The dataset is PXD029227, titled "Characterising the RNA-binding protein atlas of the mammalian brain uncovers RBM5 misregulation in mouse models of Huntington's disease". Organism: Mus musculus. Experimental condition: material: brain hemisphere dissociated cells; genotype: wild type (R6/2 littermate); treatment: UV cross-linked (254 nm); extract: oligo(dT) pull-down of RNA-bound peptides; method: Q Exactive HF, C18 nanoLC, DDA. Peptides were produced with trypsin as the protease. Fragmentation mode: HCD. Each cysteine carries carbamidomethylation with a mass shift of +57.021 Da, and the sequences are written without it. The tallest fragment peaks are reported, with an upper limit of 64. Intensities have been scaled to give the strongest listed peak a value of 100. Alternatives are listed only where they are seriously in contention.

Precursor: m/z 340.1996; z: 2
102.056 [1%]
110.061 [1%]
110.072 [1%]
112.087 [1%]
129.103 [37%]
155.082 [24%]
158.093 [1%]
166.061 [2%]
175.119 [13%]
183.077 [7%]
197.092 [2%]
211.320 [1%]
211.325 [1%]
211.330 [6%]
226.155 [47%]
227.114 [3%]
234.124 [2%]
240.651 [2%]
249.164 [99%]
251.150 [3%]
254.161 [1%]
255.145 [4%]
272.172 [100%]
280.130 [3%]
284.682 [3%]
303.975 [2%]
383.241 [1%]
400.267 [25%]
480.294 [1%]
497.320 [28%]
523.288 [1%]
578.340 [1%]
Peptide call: GPVPGPR 0.85
Monoisotopic mass: 678.3813 Da; Mass error: +4.9 ppm; Intensity explained: 45%; Bonds covered: 3 of 6; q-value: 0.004; Precursor neutral mass: 678.385 Da; Order not shown by the fragments: G1-P2, V3-G5
Explained peaks: 112.087 -> imm R-NH3, 155.082 -> b(2), 158.093 -> y(1)-NH3, 175.119 -> y(1), 226.155 -> a(3), 254.161 -> y(2)-H2O, 255.145 -> y(2)-NH3, 272.172 -> y(2)